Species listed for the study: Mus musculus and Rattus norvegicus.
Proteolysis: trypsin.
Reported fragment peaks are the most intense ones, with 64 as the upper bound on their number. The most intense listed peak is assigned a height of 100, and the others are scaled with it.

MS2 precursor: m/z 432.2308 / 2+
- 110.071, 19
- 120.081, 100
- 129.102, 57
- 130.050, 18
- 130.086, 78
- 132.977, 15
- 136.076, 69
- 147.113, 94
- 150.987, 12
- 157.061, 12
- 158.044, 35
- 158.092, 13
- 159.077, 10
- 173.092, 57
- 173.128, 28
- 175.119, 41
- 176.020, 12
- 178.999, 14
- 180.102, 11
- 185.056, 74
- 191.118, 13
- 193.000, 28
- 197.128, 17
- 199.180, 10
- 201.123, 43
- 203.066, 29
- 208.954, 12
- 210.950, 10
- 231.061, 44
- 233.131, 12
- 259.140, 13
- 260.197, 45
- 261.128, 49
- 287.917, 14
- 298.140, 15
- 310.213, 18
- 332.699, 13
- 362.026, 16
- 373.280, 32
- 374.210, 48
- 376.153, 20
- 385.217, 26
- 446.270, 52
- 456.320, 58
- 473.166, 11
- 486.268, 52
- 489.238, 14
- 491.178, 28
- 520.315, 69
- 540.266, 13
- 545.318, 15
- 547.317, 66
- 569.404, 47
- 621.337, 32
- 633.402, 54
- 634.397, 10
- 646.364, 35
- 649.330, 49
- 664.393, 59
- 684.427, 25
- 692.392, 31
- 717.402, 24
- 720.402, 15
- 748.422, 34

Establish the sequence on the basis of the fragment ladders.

A neutral mass of 862.447 Da follows from the precursor at m/z 432.2308 with charge 2+.

Start at 19.018 (water plus a proton) and follow the y series from the C-terminus:
y1 147.113: +128.095 = K
y2 260.197: +113.084 = L/I
y3 373.280: +113.083 = L/I
y4 520.315: +147.035 = M(+15.99)
y6 748.422: +228.107 = tentatively D + L/I, or E + V, or M + P, order unknown
Beyond the last y ion, up to the whole peptide (MH+): 115.03 = D

So far the sequence reads D{228.107}M[Oxidation]LLK, with masses in place of the unread parts. Read L as L or I.

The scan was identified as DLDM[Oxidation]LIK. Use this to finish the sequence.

LD weighs 228.111, for the gap of 228.107.
Total: 862.447 Da calculated, 862.447 Da from the precursor.

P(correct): 85%
Alternative assignments: DDLM[Oxidation]LIK, 5%
Identified fragments for the first candidate: y1 (147.113) | y2 (260.197) | y3 (373.280) | y4 (520.315) | y6 (748.422) | b4 (491.178) | y1-H2O (129.102) | y1-NH3 (130.086) | y4-CH4SO (456.320) | y6-CH4SO (684.427) | b4-H2O (473.166) | b5-CH4SO (540.266) | a2 (201.123) | internal M[Oxidation]LI (374.210) | internal LDM[Oxidation] (376.153) | internal LDM[Oxidation]L (489.238)